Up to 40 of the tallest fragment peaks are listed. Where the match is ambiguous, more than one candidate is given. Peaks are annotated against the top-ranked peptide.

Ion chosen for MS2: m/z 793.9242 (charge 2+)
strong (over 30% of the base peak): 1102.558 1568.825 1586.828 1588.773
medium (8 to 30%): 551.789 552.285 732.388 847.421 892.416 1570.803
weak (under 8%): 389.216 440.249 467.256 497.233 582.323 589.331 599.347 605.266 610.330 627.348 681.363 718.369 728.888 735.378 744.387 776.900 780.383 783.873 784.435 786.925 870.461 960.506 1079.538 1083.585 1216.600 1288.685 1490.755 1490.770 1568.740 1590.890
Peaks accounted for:
732.388,y6
847.421,y7
960.506,y8
1288.685,y12
627.348,b7
497.233,b6-NH3
610.330,b7-NH3
Top candidate: QVATGGIIDPVHSHR
Conf.: 0.85
Elemental formula: C68H111N23O21 | Calculated mass: 1585.8325 Da | Precursor mass error: +0.9 ppm | Taxon: Mus musculus | Measured neutral mass: 1585.834 Da | Cleavage: one end was not made by the enzyme

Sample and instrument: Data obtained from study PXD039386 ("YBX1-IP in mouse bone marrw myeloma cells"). This sample is of Mus musculus origin. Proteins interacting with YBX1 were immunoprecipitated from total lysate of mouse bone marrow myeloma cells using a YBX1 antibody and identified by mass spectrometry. Sample details: material: bone marrow myeloma cells; treatment: immunoprecipitation with anti-YBX1 antibody; extract: YBX1 immunoprecipitate, in-gel trypsin digest. For digestion, trypsin was used. Setup: Q Exactive HF, CID.